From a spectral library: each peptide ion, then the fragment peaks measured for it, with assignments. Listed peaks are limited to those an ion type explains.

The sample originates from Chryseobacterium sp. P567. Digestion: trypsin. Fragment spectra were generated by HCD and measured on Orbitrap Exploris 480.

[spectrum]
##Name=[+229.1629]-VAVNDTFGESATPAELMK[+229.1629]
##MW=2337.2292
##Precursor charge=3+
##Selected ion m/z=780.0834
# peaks
120.081|99 = imm. F; 141.102|17 = int(PA-CO); 159.076|8 = int(SA); 169.097|22 = int(PA); 187.071|11 = int(GE); 230.170|45 = intact tag; 260.124|9 = int(SAT); 298.140|23 = int(PAE); 329.238|12 = b1; 376.276|64 = y1
400.276|21 = b2; 411.224|9 = int(PAEL); 459.270|14 = y6++; 499.344|28 = b3; 507.316|54 = y2; 613.387|16 = b4; 620.400|39 = y3; 644.840|9 = y10-NH3++; 672.848|12 = y11-H2O++; 673.350|17 = y11-NH3++
728.413|49 = b5; 749.442|31 = y4; 811.449|27 = b6-H2O; 820.480|24 = y5; 829.460|67 = b6; 917.531|100 = y6; 976.529|29 = b7; 1018.575|18 = y7; 1033.550|17 = b8; 1162.592|17 = b9
1249.622|7 = b10
Est. probability: 99%

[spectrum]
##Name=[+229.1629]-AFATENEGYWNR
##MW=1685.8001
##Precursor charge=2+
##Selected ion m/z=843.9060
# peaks
112.087|8 = imm. R-NH3; 120.081|9 = imm. F; 136.076|33 = imm. Y; 158.092|9 = y1-NH3; 159.092|57 = imm. W; 175.119|56 = y1; 230.170|100 = intact tag; 244.092|6 = int(EN); 272.135|24 = y2-NH3; 273.212|44 = a1
289.162|9 = y2; 301.207|82 = b1; 420.281|18 = a2; 448.276|56 = b2; 458.214|15 = y3-NH3; 475.240|10 = y3; 491.317|6 = a3; 519.312|41 = b3; 592.366|5 = a4; 620.360|25 = b4
638.305|6 = y4; 678.298|5 = y5-NH3; 695.325|69 = y5; 721.407|9 = a5; 749.402|32 = b5; 824.368|10 = y6; 834.898|23 = parent-H2O++; 835.391|33 = parent-NH3++; 863.443|27 = b6; 921.382|9 = y7-NH3
938.410|35 = y7; 964.494|11 = a7; 992.487|32 = b7; 1049.510|44 = b8; 1067.453|16 = y8; 1168.500|36 = y9; 1184.578|21 = a9; 1195.538|5 = b9-NH3; 1212.572|41 = b9; 1239.537|45 = y10
1369.588|5 = y11-NH3; 1386.606|60 = y11; 1398.658|5 = b10
Est. probability: 99%

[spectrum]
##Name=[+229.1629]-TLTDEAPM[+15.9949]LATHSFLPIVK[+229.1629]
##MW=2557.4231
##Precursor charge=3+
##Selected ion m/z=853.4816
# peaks
110.071|40 = imm. H; 120.080|4 = imm. F; 211.119|4 = int(TH-CO); 225.098|6 = int(HS); 230.170|28 = intact tag; 239.113|3 = int(TH); 245.095|12 = int(PM[+15.9949]); 331.218|5 = b1; 358.179|4 = int(PM[+15.9949]L); 376.276|31 = y1
444.303|4 = b2; 475.344|17 = y2; 485.250|3 = int(HSFL); 585.366|4 = y8++; 588.430|4 = y3; 660.375|15 = b4; 685.480|100 = y4; 754.884|4 = b12-H2O++; 789.417|19 = b5; 798.403|7 = b13-H2O++
798.564|18 = y5; 807.401|6 = b13++; 832.151|4 = parent-CH4SO+++; 842.443|3 = b6-H2O; 860.454|48 = b6; 871.931|5 = b14-H2O++; 937.480|4 = b15++; 945.631|15 = y6; 1032.664|19 = y7; 1040.544|7 = b8-CH4SO
1104.545|6 = b8; 1153.632|4 = b9-CH4SO; 1169.724|6 = y8; 1224.663|6 = b10-CH4SO; 1270.776|4 = y9; 1288.664|4 = b10; 1325.715|7 = b11-CH4SO; 1389.715|5 = b11
Est. probability: 99%

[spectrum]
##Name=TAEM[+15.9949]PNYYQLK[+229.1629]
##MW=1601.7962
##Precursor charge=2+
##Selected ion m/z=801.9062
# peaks
136.076|6 = imm. Y; 145.097|26 = a2; 173.092|38 = b2; 184.108|4 = int(PN-CO); 201.087|3 = int(AE); 212.103|28 = int(PN); 230.170|38 = intact tag; 245.096|4 = int(M[+15.9949]P); 259.075|11 = int(EM[+15.9949]-H2O); 274.140|4 = a3
277.085|35 = int(EM[+15.9949]); 278.114|4 = int(NY); 284.124|6 = b3-H2O; 292.130|5 = int(YQ); 302.135|63 = b3; 348.123|7 = int(AEM[+15.9949]); 359.138|4 = int(M[+15.9949]PN); 375.167|20 = int(PNY); 376.276|62 = y1; 431.159|5 = b4-H2O
449.169|17 = b4; 489.359|55 = y2; 522.201|3 = int(M[+15.9949]PNY); 538.231|5 = int(PNYY); 577.824|10 = y7++; 599.406|6 = y3-H2O; 600.393|13 = y3-NH3; 617.418|49 = y3; 666.286|5 = int(PNYYQ); 769.908|26 = parent-CH4SO++
779.377|3 = int(PNYYQL); 780.480|75 = y4; 943.542|39 = y5; 1040.570|4 = y6-NH3; 1057.588|17 = y6; 1137.612|10 = y7-NH3; 1154.640|100 = y7; 1237.670|4 = y8-CH4SO
Est. probability: 99%

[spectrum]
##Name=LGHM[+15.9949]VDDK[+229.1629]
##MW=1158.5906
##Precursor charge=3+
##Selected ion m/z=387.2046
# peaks
110.071|47 = imm. H; 228.107|6 = b4++; 230.170|66 = intact tag; 290.161|4 = b3-H2O; 308.172|35 = b3; 342.123|29 = int(GHM[+15.9949]); 376.276|100 = y1; 391.209|6 = b4-CH4SO; 441.192|7 = int(GHM[+15.9949]V); 455.207|18 = b4
473.292|4 = y2-H2O; 491.303|83 = y2; 554.275|6 = b5; 588.320|11 = y3-H2O; 605.301|3 = b6-CH4SO; 606.330|56 = y3; 687.386|5 = y4-H2O; 705.398|25 = y4; 788.435|29 = y5-CH4SO; 852.433|12 = y5
Est. probability: 99%